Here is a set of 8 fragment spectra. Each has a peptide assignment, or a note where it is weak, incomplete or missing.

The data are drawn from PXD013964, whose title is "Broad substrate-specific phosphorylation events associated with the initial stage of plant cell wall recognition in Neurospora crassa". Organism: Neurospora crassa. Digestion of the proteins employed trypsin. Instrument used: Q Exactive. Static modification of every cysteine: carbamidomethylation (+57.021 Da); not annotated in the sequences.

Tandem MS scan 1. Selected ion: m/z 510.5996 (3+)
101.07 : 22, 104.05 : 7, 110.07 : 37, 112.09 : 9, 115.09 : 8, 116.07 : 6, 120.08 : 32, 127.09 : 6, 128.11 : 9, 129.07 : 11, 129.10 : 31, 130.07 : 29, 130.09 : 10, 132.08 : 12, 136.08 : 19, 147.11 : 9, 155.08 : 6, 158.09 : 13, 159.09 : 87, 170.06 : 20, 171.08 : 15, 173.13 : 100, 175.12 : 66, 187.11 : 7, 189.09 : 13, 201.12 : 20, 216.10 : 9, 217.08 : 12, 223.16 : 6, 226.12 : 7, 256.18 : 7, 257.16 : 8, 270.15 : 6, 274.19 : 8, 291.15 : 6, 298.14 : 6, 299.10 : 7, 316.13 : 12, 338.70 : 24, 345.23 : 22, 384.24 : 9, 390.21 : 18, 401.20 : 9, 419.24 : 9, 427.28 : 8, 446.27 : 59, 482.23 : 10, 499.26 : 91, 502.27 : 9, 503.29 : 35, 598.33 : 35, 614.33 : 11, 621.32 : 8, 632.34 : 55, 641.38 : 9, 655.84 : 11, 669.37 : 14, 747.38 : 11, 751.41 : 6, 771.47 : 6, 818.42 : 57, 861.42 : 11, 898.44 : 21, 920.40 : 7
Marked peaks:
- 101.07: immonium Q
- 112.09: immonium R-NH3
- 120.08: b(2)-NH3²⁺
- 158.09: y(1)-NH3
- 159.09: immonium W
- 175.12: y(1)
- 256.18: b(2)
- 257.16: y(2)-NH3
- 274.19: y(2)
- 345.23: y(3)
- 384.24: b(3)
- 446.27: y(4)
- 482.23: b(4)-NH3
- 499.26: b(4)
- 598.33: b(5)
- 641.38: a(6)
- 669.37: b(6)
- 747.38: y(6)
- 861.42: y(7)
- 898.44: b(8)
Proposed peptide: RVQDVANDWTAVR
Posterior probability: 0.99
Not ruled out: none
Elemental formula: C65H104N22O21; Mass error: +1.5 ppm; Matched intensity: 43%; Bond coverage: 11 of 12

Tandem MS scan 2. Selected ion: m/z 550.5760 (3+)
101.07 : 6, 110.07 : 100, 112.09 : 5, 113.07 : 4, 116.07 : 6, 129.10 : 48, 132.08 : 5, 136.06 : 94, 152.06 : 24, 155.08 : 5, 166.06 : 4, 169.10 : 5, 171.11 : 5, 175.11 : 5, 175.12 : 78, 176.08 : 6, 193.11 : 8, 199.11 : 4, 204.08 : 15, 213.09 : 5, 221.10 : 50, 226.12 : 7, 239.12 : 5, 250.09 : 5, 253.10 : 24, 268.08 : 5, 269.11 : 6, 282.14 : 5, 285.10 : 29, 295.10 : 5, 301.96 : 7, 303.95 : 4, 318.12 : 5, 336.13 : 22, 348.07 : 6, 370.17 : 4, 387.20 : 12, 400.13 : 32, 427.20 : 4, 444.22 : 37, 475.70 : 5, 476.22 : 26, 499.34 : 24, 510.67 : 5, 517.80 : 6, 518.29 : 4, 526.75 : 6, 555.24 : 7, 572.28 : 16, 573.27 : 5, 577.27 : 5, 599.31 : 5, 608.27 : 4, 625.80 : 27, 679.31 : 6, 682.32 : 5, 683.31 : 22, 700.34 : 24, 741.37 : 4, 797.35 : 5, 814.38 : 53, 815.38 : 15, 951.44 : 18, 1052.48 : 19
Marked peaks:
- 101.07: immonium Q
- 110.07: immonium H
- 112.09: immonium R-NH3
- 155.08: GP internal
- 171.11: PT-CO internal
- 175.12: y(1)
- 199.11: PT internal
- 213.09: DP internal
- 221.10: b(2)-CH4SO
- 239.12: TH internal
- 253.10: HD internal
- 285.10: b(2)
- 336.13: b(3)-CH4SO
- 370.17: y(3)-NH3
- 387.20: y(3)
- 400.13: b(3)
- 427.20: y(4)-NH3
- 444.22: y(4)
- 475.70: b(8)²⁺
- 476.22: y(8)²⁺
- 526.75: y(9)²⁺
- 572.28: y(5)
- 577.27: y(10)²⁺
- 625.80: y(11)²⁺
- 679.31: PTTHNQ internal
- 682.32: y(6)-H2O
- 683.31: y(12)²⁺
- 700.34: y(6)
- 797.35: y(7)-NH3
- 814.38: y(7)
- 951.44: y(8)
- 1052.48: y(9)
Proposed peptide: M[Oxidation]HDPTTHNQQGPDR
Posterior probability: 0.99
Not ruled out: none
Elemental formula: C65H100N24O25S; Mass error: +3.0 ppm; Matched intensity: 65%; Bond coverage: 11 of 13

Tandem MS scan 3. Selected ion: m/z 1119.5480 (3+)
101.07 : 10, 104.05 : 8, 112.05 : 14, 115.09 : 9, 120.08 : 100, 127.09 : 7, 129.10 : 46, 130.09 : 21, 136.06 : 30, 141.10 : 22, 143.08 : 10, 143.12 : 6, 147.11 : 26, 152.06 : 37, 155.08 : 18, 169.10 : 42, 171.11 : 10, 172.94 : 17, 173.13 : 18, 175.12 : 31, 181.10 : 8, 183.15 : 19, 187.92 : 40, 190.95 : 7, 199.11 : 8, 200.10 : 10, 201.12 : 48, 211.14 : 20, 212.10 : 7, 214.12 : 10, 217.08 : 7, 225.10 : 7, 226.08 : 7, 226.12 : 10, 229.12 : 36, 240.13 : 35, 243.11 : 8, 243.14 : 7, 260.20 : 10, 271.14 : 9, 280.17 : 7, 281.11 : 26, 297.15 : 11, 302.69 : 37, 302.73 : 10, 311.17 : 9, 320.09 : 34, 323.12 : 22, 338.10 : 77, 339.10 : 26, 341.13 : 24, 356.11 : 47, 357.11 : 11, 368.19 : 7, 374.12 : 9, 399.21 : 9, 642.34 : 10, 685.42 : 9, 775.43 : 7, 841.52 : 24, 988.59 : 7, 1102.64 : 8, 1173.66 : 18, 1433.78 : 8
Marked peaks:
- 101.07: a(1)
- 104.05: immonium M
- 120.08: immonium F
- 175.12: y(1)
- 225.10: b(2)-H2O
- 226.08: b(2)-NH3
- 243.11: b(2)
- 841.52: y(8)
- 988.59: y(9)
- 1102.64: y(10)
- 1173.66: y(11)
- 1433.78: y(13)
Proposed peptide: QNPPS[Phospho]LSSTVTTGMSLIEEMANFGGPTLLKR
Posterior probability: 0.20
Not ruled out: QNPPSLS[Phospho]STVTTGMSLIEEMANFGGPTLLKR [0.15]; QNPPSLSSTVTTGMS[Phospho]LIEEMANFGGPTLLKR [0.10]; QNPPSLSS[Phospho]TVTTGMSLIEEMANFGGPTLLKR [0.05]; other [0.50]
Same sequence; the site is what is uncertain.

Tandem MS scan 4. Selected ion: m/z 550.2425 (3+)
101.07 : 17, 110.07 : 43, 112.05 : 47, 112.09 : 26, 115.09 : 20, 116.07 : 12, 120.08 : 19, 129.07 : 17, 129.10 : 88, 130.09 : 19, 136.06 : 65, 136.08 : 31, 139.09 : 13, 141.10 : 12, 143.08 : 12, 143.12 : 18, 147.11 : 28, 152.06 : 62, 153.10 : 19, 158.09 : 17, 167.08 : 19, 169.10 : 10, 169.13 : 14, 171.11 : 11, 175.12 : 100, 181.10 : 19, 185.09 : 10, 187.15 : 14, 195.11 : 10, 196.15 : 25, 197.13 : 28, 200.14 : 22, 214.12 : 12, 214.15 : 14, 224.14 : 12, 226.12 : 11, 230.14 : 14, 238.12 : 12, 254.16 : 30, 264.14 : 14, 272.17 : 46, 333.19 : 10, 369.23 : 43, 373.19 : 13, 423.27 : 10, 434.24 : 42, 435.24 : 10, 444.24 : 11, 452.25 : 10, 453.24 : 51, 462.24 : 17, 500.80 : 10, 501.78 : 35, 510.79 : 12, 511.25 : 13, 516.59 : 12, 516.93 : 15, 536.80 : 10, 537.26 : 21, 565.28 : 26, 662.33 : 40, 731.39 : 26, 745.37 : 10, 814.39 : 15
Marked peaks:
- 101.07: a(1)
- 112.09: immonium R-NH3
- 158.09: y(1)-NH3
- 175.12: y(1)
- 214.15: a(2)
- 224.14: b(2)-H2O
- 333.19: y(3)
- 373.19: y(7)-H3PO4²⁺
- 423.27: b(4)-H2O
- 434.24: y(4)
- 565.28: y(5)
- 662.33: y(6)
- 745.37: y(7)-H3PO4
Proposed peptide: QIAKT[Phospho]PST[Phospho]PMTASR
Posterior probability: 0.65
Not ruled out: QIAKTPS[Phospho]T[Phospho]PMTASR [0.20]
Same sequence; the site is what is uncertain.

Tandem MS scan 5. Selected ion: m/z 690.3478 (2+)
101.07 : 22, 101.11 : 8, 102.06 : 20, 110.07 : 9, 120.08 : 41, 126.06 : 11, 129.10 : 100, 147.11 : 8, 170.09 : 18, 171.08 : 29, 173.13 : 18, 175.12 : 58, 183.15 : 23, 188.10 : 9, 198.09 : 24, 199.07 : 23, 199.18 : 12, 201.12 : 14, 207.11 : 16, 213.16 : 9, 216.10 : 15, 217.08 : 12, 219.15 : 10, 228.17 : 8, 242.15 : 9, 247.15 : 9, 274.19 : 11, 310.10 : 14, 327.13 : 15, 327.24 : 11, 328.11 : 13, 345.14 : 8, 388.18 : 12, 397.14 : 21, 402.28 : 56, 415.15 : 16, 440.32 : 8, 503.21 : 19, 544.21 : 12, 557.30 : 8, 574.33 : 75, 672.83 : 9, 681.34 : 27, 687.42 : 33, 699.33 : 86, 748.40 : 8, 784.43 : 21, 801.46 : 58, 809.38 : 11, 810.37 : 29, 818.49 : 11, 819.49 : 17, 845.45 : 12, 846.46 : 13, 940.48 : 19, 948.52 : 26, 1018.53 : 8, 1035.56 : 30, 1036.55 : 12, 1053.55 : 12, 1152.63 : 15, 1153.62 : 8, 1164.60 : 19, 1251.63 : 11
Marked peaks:
- 101.07: a(1)
- 101.11: immonium K
- 102.06: immonium E
- 120.08: immonium F
- 175.12: y(1)
- 188.10: a(2)
- 198.09: b(2)-H2O
- 199.07: b(2)-NH3
- 216.10: b(2)
- 217.08: SE internal
- 228.17: KV internal
- 274.19: y(2)
- 327.13: b(3)-H2O
- 328.11: b(3)-NH3
- 345.14: b(3)
- 402.28: y(3)
- 415.15: b(4)-NH3
- 557.30: y(5)-NH3
- 574.33: y(5)
- 681.34: prec-H2O²⁺
- 687.42: y(6)
- 784.43: y(7)-NH3
- 801.46: y(7)
- 948.52: y(8)
- 1018.53: y(9)-NH3
- 1035.56: y(9)
- 1164.60: y(10)
- 1251.63: y(11)
Proposed peptide: QSESFNIGDKVR
Posterior probability: 0.99
Not ruled out: none
Elemental formula: C58H94N18O21; Mass error: -2.2 ppm; Matched intensity: 51%; Bond coverage: 10 of 11

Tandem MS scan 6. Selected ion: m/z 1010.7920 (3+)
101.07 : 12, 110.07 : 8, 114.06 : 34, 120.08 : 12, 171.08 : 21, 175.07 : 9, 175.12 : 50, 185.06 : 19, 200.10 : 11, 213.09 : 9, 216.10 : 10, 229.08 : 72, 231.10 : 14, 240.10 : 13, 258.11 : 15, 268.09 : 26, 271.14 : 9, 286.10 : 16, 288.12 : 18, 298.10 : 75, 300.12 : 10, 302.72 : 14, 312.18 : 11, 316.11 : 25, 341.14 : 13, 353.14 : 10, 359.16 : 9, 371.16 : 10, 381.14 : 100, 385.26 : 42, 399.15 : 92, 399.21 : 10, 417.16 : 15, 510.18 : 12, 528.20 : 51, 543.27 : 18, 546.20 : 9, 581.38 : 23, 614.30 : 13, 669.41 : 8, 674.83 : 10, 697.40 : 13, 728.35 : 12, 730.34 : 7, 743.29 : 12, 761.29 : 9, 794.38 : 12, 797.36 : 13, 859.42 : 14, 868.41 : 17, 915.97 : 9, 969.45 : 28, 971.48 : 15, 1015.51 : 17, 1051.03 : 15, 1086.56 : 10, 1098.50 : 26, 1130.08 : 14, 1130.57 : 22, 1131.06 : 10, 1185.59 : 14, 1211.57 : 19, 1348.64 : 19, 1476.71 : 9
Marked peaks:
- 101.07: immonium Q
- 110.07: immonium H
- 114.06: b(1)
- 175.07: SS internal
- 175.12: y(1)
- 200.10: AQ internal
- 213.09: TE-H2O internal
- 216.10: QS internal
- 229.08: b(2)
- 231.10: TE internal
- 240.10: EQ-H2O internal
- 258.11: EQ internal
- 271.14: AAQ internal
- 288.12: a(3)
- 298.10: b(3)-H2O
- 312.18: y(2)
- 316.11: b(3)
- 341.14: TEQ-H2O internal
- 359.16: TEQ internal
- 399.15: b(4)-H2O
- 399.21: y(3)
- 417.16: b(4)
- 528.20: b(5)-H2O
- 543.27: y(5)
- 546.20: b(5)
- 614.30: y(6)
- 674.83: y(13)-H3PO4²⁺
- 728.35: y(7)
- 743.29: b(7)-H2O
- 761.29: b(7)
- 797.36: y(8)-H3PO4
- 859.42: y(16)-H3PO4²⁺
- 868.41: y(9)-H3PO4
- 915.97: y(17)-H3PO4²⁺
- 969.45: y(10)-H3PO4
- 1015.51: y(19)-H3PO4²⁺
- 1051.03: y(20)-H3PO4²⁺
- 1098.50: y(11)-H3PO4
- 1211.57: y(12)-H3PO4
- 1348.64: y(13)-H3PO4
Proposed peptide: [Acetyl]-ADSTEQSAAAQLLQQHLETAS[Phospho]NAGSSHR
Posterior probability: 0.99
Not ruled out: none
Elemental formula: C119H193N40O51P; Mass error: +2.2 ppm; Matched intensity: 65%; Bond coverage: 12 of 27

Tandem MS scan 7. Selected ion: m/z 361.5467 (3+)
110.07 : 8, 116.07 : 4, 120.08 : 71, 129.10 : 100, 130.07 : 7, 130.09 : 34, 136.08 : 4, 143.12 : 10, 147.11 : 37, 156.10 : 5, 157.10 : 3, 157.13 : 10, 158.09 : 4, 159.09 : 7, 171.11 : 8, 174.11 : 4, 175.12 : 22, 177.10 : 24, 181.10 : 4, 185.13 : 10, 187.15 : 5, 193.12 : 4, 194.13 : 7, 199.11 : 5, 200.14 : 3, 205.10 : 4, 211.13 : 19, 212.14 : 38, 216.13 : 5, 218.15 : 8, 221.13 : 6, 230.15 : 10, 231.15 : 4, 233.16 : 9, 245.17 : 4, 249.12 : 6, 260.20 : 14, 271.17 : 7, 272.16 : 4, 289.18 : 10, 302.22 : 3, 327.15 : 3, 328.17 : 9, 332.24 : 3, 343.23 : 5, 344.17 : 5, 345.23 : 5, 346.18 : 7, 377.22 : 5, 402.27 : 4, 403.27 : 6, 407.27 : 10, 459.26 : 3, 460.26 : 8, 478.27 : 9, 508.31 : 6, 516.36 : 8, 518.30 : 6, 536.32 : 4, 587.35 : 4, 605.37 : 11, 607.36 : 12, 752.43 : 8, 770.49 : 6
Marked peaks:
- 120.08: immonium F
- 129.10: y(1)-H2O
- 130.09: y(1)-NH3
- 147.11: y(1)
- 157.10: b(3)-H2O²⁺
- 260.20: y(2)
- 328.17: FPT-H2O internal
- 346.18: FPT internal
- 377.22: TKF internal
- 407.27: y(3)
- 459.26: PTFL internal
- 460.26: b(4)-H2O
- 478.27: b(4)
- 508.31: y(4)
- 587.35: y(5)-H2O
- 605.37: y(5)
- 752.43: y(6)
Proposed peptide: TTKFPTFLK
Posterior probability: 0.99
Not ruled out: none
Elemental formula: C53H83N11O13; Mass error: +1.0 ppm; Matched intensity: 49%; Bond coverage: 6 of 8

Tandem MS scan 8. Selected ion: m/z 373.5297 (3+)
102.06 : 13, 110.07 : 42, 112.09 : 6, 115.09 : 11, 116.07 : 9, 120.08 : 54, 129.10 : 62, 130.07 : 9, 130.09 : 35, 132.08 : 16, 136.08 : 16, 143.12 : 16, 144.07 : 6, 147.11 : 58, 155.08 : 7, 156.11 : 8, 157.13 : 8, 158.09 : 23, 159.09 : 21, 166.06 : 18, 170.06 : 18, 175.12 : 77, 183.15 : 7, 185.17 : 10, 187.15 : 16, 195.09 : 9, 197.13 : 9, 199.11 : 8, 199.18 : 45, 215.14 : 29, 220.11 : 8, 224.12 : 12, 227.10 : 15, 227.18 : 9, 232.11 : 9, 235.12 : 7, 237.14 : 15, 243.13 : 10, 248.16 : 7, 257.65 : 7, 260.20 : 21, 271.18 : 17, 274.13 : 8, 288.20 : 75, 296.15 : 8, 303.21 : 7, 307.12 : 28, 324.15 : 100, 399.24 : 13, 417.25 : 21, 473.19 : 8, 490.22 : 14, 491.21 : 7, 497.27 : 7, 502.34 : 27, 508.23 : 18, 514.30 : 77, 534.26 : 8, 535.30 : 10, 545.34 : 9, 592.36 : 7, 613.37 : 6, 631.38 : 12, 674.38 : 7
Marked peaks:
- 102.06: immonium E
- 110.07: immonium H
- 112.09: immonium R-NH3
- 158.09: y(1)-NH3
- 159.09: immonium W
- 175.12: y(1)
- 199.11: PE-CO internal
- 215.14: EL-CO internal
- 227.10: PE internal
- 235.12: HP internal
- 243.13: EL internal
- 257.65: y(4)²⁺
- 271.18: y(2)-NH3
- 288.20: y(2)
- 296.15: a(2)
- 324.15: b(2)
- 399.24: y(3)-H2O
- 417.25: y(3)
- 490.22: b(4)-H2O
- 497.27: y(4)-NH3
- 508.23: b(4)
- 514.30: y(4)
Proposed peptide: WHPSPPELR
Posterior probability: 0.99
Not ruled out: none
Elemental formula: C52H75N15O13; Mass error: +0.4 ppm; Matched intensity: 48%; Bond coverage: 6 of 8